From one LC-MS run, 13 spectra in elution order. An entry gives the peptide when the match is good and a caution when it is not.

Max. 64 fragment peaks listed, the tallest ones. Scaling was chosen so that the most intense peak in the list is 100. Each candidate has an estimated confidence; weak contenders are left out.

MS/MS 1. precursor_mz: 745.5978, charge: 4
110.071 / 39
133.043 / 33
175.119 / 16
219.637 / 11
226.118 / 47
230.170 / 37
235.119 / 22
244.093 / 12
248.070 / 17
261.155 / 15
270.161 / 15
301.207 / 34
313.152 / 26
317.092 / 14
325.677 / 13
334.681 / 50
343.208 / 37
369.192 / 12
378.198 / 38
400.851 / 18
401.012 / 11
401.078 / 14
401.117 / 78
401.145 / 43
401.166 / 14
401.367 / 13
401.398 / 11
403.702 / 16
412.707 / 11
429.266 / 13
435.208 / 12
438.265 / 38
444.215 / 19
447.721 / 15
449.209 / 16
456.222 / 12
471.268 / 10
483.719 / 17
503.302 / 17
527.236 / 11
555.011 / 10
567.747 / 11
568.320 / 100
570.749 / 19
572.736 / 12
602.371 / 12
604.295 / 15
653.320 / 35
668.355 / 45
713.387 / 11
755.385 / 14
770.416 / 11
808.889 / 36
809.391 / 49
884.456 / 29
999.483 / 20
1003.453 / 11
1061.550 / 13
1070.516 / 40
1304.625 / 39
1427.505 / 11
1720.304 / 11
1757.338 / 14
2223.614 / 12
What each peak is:
y1+ +R 175.119
y3+ +PA 343.208
y5+ +GA 471.268
y6+ +P 568.320
y8+ +TT 770.416
y9+ +N 884.456
y10+ +D 999.483
y11+ +A 1070.516
y12++ +H 604.295
y13+ +P 1304.625
y16++ +PQS 808.889
b1+ +[TMT6plex]-A 301.207
b2+ +H 438.265
b2++ 219.637
b3++ +T 270.161
b4+ +E 668.355
b4++ 334.681
b5+ +S 755.385
b5++ 378.198
b3-H2O++ 261.155
b4-H2O++ 325.677
b5-H2O++ 369.192
b6-H2O++ 449.209
b8-H2O++ 572.736
internal-PQ 226.118
internal-PH 235.119
internal-SC[Carbamidomethyl] 248.070
internal-PQS 313.152
imm(H) 110.071
imm(C(cam)) 133.043
whole tag 230.170
y16++ isotope 809.391
Peptide: [TMT6plex]-AHTESC[Carbamidomethyl]SC[Carbamidomethyl]SLPQSPHADNTTPGAPAR selected as M+1
Confidence in the match: 0.99
Modifications: a TMT 6/10/11-plex tag on the N-terminus, carbamidomethylation on C6 and carbamidomethylation on C8
Theoretical neutral mass: 2977.3610 Da
Explained intensity: 63%

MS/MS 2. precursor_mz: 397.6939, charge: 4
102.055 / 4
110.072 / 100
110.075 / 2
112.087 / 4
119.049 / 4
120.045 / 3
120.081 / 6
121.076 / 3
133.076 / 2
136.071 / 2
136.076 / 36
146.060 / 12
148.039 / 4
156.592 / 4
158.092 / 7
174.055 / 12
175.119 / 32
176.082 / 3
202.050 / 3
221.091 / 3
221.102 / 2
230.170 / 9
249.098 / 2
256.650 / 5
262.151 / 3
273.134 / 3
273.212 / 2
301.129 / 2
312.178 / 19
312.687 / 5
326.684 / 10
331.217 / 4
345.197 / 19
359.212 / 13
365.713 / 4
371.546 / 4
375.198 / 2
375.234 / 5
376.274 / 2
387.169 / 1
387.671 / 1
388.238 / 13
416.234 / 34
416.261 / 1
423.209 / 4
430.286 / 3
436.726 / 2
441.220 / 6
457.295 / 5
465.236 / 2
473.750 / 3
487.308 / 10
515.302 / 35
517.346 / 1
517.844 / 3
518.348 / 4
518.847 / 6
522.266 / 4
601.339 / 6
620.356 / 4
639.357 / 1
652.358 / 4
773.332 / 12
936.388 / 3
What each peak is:
y1+ +R 175.119
y2+ +H 312.178
y2++ 156.592
y3+ +E 441.220
y6+ +GGW[Dioxidation] 773.332
y6++ 387.169
y7+ +Y 936.388
b1+ +[TMT6plex]-D 345.197
b2+ +A 416.234
b3+ +V 515.302
b4+ +H 652.358
b4++ 326.684
b6++ +YG 436.726
b7++ +G 465.236
y1-NH3+ 158.092
y3-H2O+ 423.209
a2+ 388.238
a3+ 487.308
internal-YG 221.091
internal-HY-CO 273.134
internal-HY 301.129
imm(E) 102.055
imm(H) 110.072
imm(R-NH3) 112.087
imm(Y) 136.076
whole tag 230.170
Peptide: [TMT6plex]-DAVHYGGW[Dioxidation]EHR
Confidence in the match: 0.90
Modifications: a TMT 6/10/11-plex tag on the N-terminus and dioxidation on W8
Theoretical neutral mass: 1586.7429 Da
Error: +2.3 ppm
Explained intensity: 72%

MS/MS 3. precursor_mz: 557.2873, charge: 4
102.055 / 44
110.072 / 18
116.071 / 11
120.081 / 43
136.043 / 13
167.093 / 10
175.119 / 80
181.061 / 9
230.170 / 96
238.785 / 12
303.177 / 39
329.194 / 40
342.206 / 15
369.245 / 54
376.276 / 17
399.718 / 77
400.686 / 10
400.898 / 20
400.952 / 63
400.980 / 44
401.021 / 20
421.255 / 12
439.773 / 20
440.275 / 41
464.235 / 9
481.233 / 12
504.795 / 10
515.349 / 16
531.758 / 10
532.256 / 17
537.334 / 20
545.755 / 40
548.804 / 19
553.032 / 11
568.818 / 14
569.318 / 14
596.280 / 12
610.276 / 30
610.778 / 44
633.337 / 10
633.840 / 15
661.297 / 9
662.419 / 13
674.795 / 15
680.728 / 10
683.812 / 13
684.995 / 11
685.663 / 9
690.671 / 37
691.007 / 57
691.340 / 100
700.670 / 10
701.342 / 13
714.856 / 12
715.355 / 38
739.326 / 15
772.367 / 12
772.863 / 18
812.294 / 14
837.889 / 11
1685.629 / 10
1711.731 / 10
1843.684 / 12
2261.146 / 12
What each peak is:
y1+ +R 175.119
y5++ 439.773
y7++ +EE 568.818
y8++ +E 633.337
y9++ +M[Dioxidation] 714.856
y10++ +D 772.367
b4++ 342.206
b5++ +D 399.718
b6++ +M[Dioxidation] 481.233
b7++ +E 545.755
b8++ +E 610.276
b9++ +E 674.795
y2-NH3+ 515.349
y3-NH3+ 662.419
b3-NH3+ 537.334
precursor-NH3++++ 553.032
imm(E) 102.055
imm(F) 120.081
whole tag 230.170
y7++ isotope 569.318
b8++ isotope 610.778
y10++ isotope 772.863
Peptide: [TMT6plex]-RPAEDM[Dioxidation]EEEQAFK[TMT6plex]R
Confidence in the match: 0.90
Modifications: a TMT 6/10/11-plex tag on the N-terminus, dioxidation on M6 and a TMT 6/10/11-plex tag on K13
Theoretical neutral mass: 2225.1152 Da
Error: +2.2 ppm
Explained intensity: 42%

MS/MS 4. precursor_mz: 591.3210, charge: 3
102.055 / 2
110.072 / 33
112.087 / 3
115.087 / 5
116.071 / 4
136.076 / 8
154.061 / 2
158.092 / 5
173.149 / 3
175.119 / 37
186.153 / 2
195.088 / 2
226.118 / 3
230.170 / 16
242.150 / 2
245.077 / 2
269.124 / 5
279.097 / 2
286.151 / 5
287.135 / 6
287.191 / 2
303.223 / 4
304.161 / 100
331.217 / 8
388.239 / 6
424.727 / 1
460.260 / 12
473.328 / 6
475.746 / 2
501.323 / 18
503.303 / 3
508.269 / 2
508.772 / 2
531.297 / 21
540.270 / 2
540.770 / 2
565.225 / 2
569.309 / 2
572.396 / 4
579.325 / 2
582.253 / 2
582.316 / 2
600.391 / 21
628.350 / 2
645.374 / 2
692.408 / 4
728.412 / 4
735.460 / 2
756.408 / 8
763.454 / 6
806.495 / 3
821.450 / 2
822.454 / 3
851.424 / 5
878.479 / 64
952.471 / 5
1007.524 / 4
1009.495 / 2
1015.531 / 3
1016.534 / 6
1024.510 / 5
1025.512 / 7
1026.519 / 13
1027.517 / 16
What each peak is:
y1+ +R 175.119
y4+ +QYL 579.325
y5+ +L 692.408
y6+ +E 821.450
y7+ +G 878.479
y8+ +H 1015.531
y8++ 508.269
b1+ +[TMT6plex]-T 331.217
b2+ +E 460.260
b3+ +A 531.297
b4+ +P 628.350
b5+ +Q 756.408
b7++ +HG 475.746
b8++ +E 540.270
y1-NH3+ 158.092
a1+ 303.223
a3+ 503.303
a5+ 728.412
internal-HG 195.088
internal-PQ 226.118
internal-LQ 242.150
imm(E) 102.055
imm(H) 110.072
imm(R-NH3) 112.087
imm(Y) 136.076
whole tag 230.170
y8++ isotope 508.772
b8++ isotope 540.770
y6+ isotope 822.454
y8+ isotope 1016.534
Peptide: [TMT6plex]-TEAPQHGELQYLR selected as M+1
Confidence in the match: 0.90
Modifications: a TMT 6/10/11-plex tag on the N-terminus
Theoretical neutral mass: 1769.9263 Da
Explained intensity: 49%

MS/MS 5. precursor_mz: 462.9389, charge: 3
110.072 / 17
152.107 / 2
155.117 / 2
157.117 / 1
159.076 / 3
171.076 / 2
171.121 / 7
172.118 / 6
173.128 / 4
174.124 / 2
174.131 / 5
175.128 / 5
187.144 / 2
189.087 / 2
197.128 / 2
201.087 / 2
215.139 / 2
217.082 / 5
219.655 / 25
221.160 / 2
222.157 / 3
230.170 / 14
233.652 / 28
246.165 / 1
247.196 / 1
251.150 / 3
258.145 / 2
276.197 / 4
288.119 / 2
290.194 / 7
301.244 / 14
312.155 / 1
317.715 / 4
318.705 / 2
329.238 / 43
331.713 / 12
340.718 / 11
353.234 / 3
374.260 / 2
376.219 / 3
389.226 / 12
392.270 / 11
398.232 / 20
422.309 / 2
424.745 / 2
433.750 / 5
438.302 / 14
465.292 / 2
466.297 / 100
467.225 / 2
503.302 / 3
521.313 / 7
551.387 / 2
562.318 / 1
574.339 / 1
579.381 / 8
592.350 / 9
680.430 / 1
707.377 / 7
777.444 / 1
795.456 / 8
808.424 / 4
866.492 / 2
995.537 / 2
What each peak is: none made
Peptide: none found

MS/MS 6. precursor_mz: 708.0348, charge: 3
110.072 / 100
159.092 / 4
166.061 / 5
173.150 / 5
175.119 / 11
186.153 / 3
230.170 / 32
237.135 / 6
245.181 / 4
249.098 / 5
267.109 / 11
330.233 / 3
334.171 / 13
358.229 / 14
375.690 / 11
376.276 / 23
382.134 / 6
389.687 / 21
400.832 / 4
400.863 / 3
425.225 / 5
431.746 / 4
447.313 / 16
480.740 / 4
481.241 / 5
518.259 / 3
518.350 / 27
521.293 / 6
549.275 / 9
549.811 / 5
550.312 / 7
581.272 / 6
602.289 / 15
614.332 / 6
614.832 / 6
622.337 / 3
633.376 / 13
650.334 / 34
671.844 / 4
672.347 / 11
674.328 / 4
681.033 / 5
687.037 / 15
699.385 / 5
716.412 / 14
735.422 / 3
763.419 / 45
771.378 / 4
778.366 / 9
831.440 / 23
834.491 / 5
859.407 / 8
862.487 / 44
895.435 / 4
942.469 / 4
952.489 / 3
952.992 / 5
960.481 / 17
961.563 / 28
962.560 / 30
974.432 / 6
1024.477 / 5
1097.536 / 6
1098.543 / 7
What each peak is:
y1+ +K[TMT6plex] 376.276
y2+ +A 447.313
y3+ +A 518.350
y4+ +D 633.376
y6+ +DM[Oxidation] 895.435
y7+ +E 1024.477
y8++ +H 581.272
b1+ +[TMT6plex]-Q 358.229
b2+ +Y 521.293
b3+ +E 650.334
b4+ +L 763.419
b5+ +V 862.487
b6+ +V 961.563
b7++ +H 549.811
b8++ +E 614.332
b9++ +D 671.844
y5-CH4SO+ 716.412
y6-CH4SO+ 831.440
y7-CH4SO+ 960.481
y8-CH4SO+ 1097.536
y8-CH4SO++ 549.275
a1+ 330.233
a3+ 622.337
a4+ 735.422
a5+ 834.491
internal-VH 237.135
internal-HE-H2O 249.098
internal-HE 267.109
internal-HED 382.134
imm(H) 110.072
whole tag 230.170
b8++ isotope 614.832
b6+ isotope 962.560
y8-CH4SO+ isotope 1098.543
Peptide: [TMT6plex]-QYELVVHEDM[Oxidation]DAAK[TMT6plex]
Confidence in the match: 0.75

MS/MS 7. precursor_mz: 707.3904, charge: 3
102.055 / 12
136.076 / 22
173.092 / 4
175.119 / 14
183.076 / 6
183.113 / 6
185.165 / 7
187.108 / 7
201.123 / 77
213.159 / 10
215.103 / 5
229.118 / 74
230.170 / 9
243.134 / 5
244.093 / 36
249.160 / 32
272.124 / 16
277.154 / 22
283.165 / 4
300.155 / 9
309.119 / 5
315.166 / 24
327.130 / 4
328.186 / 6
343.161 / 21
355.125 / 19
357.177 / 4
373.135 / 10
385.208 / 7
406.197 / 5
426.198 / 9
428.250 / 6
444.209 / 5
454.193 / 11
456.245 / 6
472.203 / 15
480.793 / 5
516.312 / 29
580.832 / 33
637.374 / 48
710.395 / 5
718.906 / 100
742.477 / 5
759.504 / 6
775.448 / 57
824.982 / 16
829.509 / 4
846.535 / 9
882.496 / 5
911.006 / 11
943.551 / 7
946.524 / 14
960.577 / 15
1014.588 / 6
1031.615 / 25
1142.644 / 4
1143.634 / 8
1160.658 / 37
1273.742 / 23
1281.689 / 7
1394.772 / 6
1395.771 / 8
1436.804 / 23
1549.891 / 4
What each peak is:
y1+ +R 175.119
y5+ 759.504
y6+ +S 846.535
y7+ +N 960.577
y7++ 480.793
y8+ +A 1031.615
y8++ 516.312
y9+ +E 1160.658
y9++ 580.832
y10+ +I 1273.742
y10++ 637.374
y11+ +Y 1436.804
y11++ 718.906
y12+ +I 1549.891
y12++ 775.448
y13++ +V 824.982
y14++ +D 882.496
y15++ +G 911.006
y16++ +A 946.524
b2+ +VE 229.118
b3+ +A 300.155
b4+ +G 357.177
b5+ +D 472.203
y5-NH3+ 742.477
y6-NH3+ 829.509
y7-NH3+ 943.551
y8-NH3+ 1014.588
y9-H2O+ 1142.644
y9-NH3+ 1143.634
y11-NH3++ 710.395
b5-H2O+ 454.193
a2+ 201.123
a5+ 444.209
internal-VI-CO 185.165
internal-DV-CO 187.108
internal-VI 213.159
internal-DV 215.103
internal-IE 243.134
internal-AGD 244.093
internal-IY-CO 249.160
internal-GDV 272.124
internal-IY 277.154
internal-SGAV 315.166
internal-DVI 328.186
internal-AGDV 343.161
internal-EAGD 373.135
internal-GDVI 385.208
internal-YIE 406.197
imm(E) 102.055
imm(Y) 136.076
whole tag 230.170
Peptide: VEAGDVIYIEANSGAVK[TMT6plex]R
Confidence in the match: 0.99
Modifications: a TMT 6/10/11-plex tag on K17
Theoretical neutral mass: 2119.1476 Da
Error: +0.8 ppm
Explained intensity: 91%

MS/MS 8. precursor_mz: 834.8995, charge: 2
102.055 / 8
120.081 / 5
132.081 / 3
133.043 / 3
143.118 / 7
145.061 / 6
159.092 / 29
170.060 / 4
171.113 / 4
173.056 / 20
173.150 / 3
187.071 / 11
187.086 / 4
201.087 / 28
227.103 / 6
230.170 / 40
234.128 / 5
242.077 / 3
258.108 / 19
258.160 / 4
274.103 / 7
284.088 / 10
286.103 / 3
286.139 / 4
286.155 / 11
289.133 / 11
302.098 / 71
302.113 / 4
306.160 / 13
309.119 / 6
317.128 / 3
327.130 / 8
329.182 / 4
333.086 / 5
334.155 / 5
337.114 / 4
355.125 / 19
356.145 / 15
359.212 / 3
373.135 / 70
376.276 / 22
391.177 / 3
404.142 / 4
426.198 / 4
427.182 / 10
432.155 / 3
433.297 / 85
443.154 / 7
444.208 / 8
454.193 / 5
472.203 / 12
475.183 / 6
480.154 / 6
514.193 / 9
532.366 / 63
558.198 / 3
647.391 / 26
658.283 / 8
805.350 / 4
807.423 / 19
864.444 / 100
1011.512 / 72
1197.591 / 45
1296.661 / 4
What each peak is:
y1+ +K[TMT6plex] 376.276
y2+ +G 433.297
y3+ +V 532.366
y4+ +D 647.391
y5+ +C[Carbamidomethyl] 807.423
y6+ +G 864.444
y7+ +F 1011.512
y8+ +W 1197.591
y9+ +V 1296.661
b2+ +DG 173.056
b3+ +E 302.098
b4+ +A 373.135
b5+ +V 472.203
b6+ +W 658.283
b7+ +F 805.350
b3-H2O+ 284.088
b4-H2O+ 355.125
b5-H2O+ 454.193
a2+ 145.061
a3+ 274.103
a5+ 444.208
internal-AV-CO 143.118
internal-AV 171.113
internal-GE 187.071
internal-EA 201.087
internal-GEA 258.108
internal-VW-CO 258.160
internal-VW 286.155
internal-WF-CO 306.160
internal-GC[Carbamidomethyl]D 333.086
internal-WF 334.155
internal-WFG 391.177
internal-GC[Carbamidomethyl]DV 432.155
internal-FGC[Carbamidomethyl]D 480.154
imm(E) 102.055
imm(F) 120.081
imm(C(cam)) 133.043
imm(W) 159.092
whole tag 230.170
Peptide: DGEAVWFGC[Carbamidomethyl]DVGK[TMT6plex]
Confidence in the match: 0.99
Modifications: carbamidomethylation on C9 and a TMT 6/10/11-plex tag on K13
Theoretical neutral mass: 1667.7816 Da
Error: +1.7 ppm
Explained intensity: 87%

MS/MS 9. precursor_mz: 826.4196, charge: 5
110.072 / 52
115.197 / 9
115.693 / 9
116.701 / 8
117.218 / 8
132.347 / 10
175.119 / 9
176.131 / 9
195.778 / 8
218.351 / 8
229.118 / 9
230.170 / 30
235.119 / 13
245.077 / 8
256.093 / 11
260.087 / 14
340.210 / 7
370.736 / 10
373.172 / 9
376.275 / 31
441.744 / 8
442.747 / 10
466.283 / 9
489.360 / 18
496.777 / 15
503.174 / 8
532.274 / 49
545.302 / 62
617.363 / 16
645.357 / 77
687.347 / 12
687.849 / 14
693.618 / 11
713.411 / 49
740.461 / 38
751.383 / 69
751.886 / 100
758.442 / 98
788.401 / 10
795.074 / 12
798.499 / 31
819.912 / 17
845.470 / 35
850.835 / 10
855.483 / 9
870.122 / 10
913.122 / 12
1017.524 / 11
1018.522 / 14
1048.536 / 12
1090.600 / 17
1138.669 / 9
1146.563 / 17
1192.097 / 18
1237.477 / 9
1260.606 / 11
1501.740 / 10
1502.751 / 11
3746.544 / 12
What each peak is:
y1+ +K[TMT6plex] 376.275
y2+ +L 489.360
y5+ +GGH 740.461
y5++ 370.736
y6+ +D 855.483
y7++ +H 496.777
y8++ +P 545.302
y12++ 751.383
y13++ +H 819.912
b3+ +[TMT6plex]-GMN 532.274
b4+ +L 645.357
b5+ +L 758.442
b6+ +S 845.470
b8+ +GD 1017.524
b9+ +E 1146.563
b10+ +N 1260.606
a4+ 617.363
internal-EV 229.118
internal-HP 235.119
internal-DE 245.077
internal-SGD 260.087
internal-LSGD 373.172
imm(H) 110.072
whole tag 230.170
y12++ isotope 751.886
b8+ isotope 1018.522
Peptide: [TMT6plex]-GMNLLSGDENLGSEVGTQETLLHPGEEPHDGGHLK[TMT6plex] selected as M+2
Confidence in the match: 0.90
Modifications: a TMT 6/10/11-plex tag on the N-terminus and a TMT 6/10/11-plex tag on K35
Theoretical neutral mass: 4125.0479 Da
Explained intensity: 67%

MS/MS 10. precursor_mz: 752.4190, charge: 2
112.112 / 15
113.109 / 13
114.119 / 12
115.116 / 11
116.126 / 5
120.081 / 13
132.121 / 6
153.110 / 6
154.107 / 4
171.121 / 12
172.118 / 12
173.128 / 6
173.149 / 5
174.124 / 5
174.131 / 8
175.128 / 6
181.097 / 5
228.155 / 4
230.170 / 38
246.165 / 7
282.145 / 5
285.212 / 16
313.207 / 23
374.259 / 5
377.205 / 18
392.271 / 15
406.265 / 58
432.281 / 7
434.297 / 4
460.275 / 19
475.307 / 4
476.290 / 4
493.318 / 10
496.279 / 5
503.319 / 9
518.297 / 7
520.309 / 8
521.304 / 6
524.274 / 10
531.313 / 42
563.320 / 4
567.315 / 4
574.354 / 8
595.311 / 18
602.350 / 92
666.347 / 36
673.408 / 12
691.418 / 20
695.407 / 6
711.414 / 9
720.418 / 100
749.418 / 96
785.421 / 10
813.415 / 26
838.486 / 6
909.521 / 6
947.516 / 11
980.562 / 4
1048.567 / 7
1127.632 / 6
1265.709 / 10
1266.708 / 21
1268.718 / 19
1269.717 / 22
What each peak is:
y4+ 691.418
y5+ +F 838.486
y6+ +A 909.521
y7+ +A 980.562
y8+ +F 1127.632
b1+ +[TMT6plex]-M[Oxidation] 377.205
b2+ +F 524.274
b3+ +A 595.311
b4+ +A 666.347
b5+ +F 813.415
y4-H2O+ 673.408
b2-CH4SO+ 460.275
b3-CH4SO+ 531.313
b4-CH4SO+ 602.350
b5-CH4SO+ 749.418
a2+ 496.279
a3+ 567.315
a5+ 785.421
precursor-CH4SO++ 720.418
imm(F) 120.081
whole tag 230.170
Peptide: [TMT6plex]-M[Oxidation]FAAFP[Oxidation]TTK[TMT6plex]
Confidence in the match: 0.40

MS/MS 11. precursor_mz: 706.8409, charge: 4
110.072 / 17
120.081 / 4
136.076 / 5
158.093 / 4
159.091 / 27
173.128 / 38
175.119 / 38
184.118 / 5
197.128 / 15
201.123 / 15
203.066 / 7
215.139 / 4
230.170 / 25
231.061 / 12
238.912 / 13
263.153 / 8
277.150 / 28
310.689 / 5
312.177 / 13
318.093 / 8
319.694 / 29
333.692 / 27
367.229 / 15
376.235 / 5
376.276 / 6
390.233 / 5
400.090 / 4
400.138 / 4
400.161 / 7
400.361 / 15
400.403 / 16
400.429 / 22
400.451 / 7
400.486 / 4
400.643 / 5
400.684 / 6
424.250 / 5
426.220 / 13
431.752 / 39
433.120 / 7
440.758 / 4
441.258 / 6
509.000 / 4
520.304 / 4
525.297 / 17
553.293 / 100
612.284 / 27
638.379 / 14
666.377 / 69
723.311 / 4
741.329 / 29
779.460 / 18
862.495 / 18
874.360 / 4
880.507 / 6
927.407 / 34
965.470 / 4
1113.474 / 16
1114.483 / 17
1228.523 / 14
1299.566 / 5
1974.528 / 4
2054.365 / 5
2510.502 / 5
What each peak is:
y1+ +R 175.119
y2+ +H 312.177
y3+ +N 426.220
y5+ +GE 612.284
y6+ +E 741.329
y7+ +W 927.407
b1+ +[TMT6plex]-H 367.229
b1++ 184.118
b2+ +G 424.250
b3+ +E 553.293
b3++ 277.150
b4+ +I 666.377
b4++ 333.692
b5+ +I 779.460
b5++ 390.233
b6+ +T 880.507
b6++ 440.758
y1-NH3+ 158.093
y6-H2O+ 723.311
b6-H2O+ 862.495
b6-H2O++ 431.752
a3+ 525.297
a4+ 638.379
internal-TV-CO 173.128
internal-IT-H2O 197.128
internal-TV 201.123
internal-DS 203.066
internal-IT 215.139
internal-DD 231.061
internal-DDS 318.093
internal-DDSD 433.120
imm(H) 110.072
imm(W) 159.091
whole tag 230.170
b6++ isotope 441.258
Peptide: [TMT6plex]-HGEIITVLDDSDANWWEGENHR selected as M+2
Confidence in the match: 0.80
Other candidates: [TMT6plex]-HGEIITVLDDSDAN[Deamidated]WWEGENHR selected as M+1 (prob. 0.20)

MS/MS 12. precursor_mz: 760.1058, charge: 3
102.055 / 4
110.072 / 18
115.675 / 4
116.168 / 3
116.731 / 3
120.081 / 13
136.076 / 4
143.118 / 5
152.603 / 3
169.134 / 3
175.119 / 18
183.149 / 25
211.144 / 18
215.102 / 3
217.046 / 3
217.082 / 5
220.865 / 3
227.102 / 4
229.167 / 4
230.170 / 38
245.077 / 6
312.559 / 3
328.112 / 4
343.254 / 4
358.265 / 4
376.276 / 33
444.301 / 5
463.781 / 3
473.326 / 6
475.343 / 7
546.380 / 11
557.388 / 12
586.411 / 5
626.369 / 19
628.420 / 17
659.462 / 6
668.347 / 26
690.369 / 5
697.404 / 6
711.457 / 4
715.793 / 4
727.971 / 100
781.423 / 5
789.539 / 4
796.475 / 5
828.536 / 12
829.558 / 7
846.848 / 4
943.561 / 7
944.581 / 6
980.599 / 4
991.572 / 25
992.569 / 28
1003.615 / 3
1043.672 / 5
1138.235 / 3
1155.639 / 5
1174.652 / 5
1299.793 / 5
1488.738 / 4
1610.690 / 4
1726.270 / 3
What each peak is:
y1+ +R 175.119
y6+ 668.347
y7+ +L 781.423
y9+ +PI 991.572
b2+ +[TMT6plex]-TL 444.301
b3+ +L 557.388
b4+ +A 628.420
b6+ +TV 828.536
b7+ +D 943.561
b5-H2O+ 711.457
b9-H2O+ 1155.639
imm(E) 102.055
imm(H) 110.072
whole tag 230.170
y9+ isotope 992.569
Peptide: [TMT6plex]-TLLATVDETIPILPASTHR selected as M+1
Confidence in the match: 0.99
Modifications: a TMT 6/10/11-plex tag on the N-terminus
Theoretical neutral mass: 2276.2943 Da
Explained intensity: 37%

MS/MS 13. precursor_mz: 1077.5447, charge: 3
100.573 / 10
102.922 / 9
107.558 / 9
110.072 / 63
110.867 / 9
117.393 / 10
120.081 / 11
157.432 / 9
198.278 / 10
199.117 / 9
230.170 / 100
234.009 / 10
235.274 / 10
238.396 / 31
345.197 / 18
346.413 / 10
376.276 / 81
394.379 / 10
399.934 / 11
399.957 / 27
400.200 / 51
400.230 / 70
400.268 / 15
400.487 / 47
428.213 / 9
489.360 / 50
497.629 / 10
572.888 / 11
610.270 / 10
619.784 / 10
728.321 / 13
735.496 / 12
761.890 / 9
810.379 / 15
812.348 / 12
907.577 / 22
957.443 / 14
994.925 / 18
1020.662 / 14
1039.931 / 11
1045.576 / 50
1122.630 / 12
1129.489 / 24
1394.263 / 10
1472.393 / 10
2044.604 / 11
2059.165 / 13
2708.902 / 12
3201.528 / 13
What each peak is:
y1+ +K[TMT6plex] 376.276
y2+ +L 489.360
y4+ +FV 735.496
y6+ +TA 907.577
y7+ +L 1020.662
b1+ +[TMT6plex]-D 345.197
b6+ 810.379
b7+ +F 957.443
b9+ +GD 1129.489
b14++ 812.348
imm(H) 110.072
imm(F) 120.081
whole tag 230.170
Peptide: [TMT6plex]-DGSYSAFGDHN[Deamidated]GQGQGNTWLTAFVLK[TMT6plex] selected as M+1
Confidence in the match: 0.50
Other candidates: [TMT6plex]-DGSYSAFGDHNGQGQGNTWLTAFVLK[TMT6plex] selected as M+2 (prob. 0.40)

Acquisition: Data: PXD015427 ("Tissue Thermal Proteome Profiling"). Origin (species): Rattus norvegicus. Protease used: trypsin. Fragmentation was carried out by HCD, with Q Exactive as the instrument.